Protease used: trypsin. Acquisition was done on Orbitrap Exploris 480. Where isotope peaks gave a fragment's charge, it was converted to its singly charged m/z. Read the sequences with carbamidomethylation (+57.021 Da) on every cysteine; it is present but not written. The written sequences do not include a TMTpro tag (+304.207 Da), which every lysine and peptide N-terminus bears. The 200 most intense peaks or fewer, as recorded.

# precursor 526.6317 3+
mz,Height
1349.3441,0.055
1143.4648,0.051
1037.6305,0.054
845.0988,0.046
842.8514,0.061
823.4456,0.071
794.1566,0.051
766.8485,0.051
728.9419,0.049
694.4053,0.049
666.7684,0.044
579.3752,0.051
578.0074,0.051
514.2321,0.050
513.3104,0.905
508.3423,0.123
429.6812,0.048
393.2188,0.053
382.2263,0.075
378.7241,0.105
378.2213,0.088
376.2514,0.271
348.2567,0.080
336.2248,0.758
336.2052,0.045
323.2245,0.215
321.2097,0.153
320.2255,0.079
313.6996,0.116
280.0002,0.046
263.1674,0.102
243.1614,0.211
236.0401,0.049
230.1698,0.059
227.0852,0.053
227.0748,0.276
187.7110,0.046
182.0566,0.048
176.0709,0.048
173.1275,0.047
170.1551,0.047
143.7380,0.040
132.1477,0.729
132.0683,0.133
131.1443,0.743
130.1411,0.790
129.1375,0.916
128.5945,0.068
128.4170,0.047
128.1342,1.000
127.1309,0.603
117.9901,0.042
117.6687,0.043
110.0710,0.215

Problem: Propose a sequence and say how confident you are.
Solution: AHLEEDAGK (confidence 0.99)

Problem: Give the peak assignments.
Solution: 508.3423 [y2], 579.3752 [y3], 694.4053 [y4], 823.4456 [y5], 376.2514 [b1], 513.3104 [b2], 313.6996 [b3^2+], 378.2213 [b4^2+], 348.2567 [a1], 110.0710 [imm(H)], 127.1309 [tag reporter], 128.1342 [tag reporter], 129.1375 [tag reporter], 130.1411 [tag reporter], 131.1443 [tag reporter], 132.1477 [tag reporter]